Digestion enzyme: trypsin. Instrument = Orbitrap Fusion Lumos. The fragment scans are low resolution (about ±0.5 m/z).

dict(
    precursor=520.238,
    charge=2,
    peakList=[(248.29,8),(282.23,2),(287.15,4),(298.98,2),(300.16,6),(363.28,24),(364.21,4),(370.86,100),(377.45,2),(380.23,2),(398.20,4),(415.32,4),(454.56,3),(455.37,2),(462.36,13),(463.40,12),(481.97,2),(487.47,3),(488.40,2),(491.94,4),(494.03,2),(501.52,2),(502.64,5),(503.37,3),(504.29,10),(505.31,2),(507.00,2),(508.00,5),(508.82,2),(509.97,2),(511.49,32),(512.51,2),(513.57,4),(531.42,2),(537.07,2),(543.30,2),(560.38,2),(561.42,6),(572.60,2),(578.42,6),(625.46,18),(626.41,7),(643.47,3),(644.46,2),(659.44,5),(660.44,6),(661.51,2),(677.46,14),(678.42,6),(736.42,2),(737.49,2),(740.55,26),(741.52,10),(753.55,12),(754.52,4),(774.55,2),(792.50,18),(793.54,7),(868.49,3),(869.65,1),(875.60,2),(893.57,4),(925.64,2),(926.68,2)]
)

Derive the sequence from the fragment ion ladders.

In neutral form, the 2+ precursor at m/z 520.238 has a mass of 1038.461 Da.

y series | from C-terminus | start H2O + H+ (19.018):
y2 248.29: +229.27 = a gap that may be D + N, or K/Q + T (this step gives no order)
y3 363.28: +114.99 = D
y4 462.36: +99.08 = V
y5 625.46: +163.10 = Y
y6 753.55: +128.09 = K/Q
y7 868.49: +114.94 = D
Whole peptide (MH+) minus the last y ion: 170.98 = a gap that may be G + N (this step gives no order)

b-ion ladder, read starting at the N-terminus, from a single proton (1.007):
b ion 287.15: +286.14 = residues not identified by this step
b ion 415.32: +128.17 = K/Q
b ion 578.42: +163.10 = Y
b ion 677.46: +99.04 = V
b ion 792.50: +115.04 = D
b ion 893.57: +101.07 = T
Last b ion to MH+ minus water: 127.89 = K/Q

The steps fix [170.98 Da]D(K/Q)YVDT(K/Q), where a mass stands for residues that they leave open.

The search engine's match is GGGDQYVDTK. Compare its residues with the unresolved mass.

Gap 170.98 -> GGG (171.064)
Its calculated mass is 1038.462 Da, and the precursor gives 1038.461.

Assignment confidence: 99%
Marked peaks:
248.29: y2
287.15: b4
363.28: y3
364.21: y3 M+1
398.20: b5-NH3
415.32: b5
462.36: y4
491.94: y9++
511.49: prec-H2O++
561.42: b6-NH3
578.42: b6
625.46: y5
626.41: y5 M+1
659.44: b7-H2O
660.44: b7-NH3
661.51: b7-NH3 M+1
677.46: b7
678.42: b7 M+1
736.42: y6-NH3
753.55: y6
754.52: y6 M+1
792.50: b8
793.54: b8 M+1
868.49: y7
869.65: y7 M+1
893.57: b9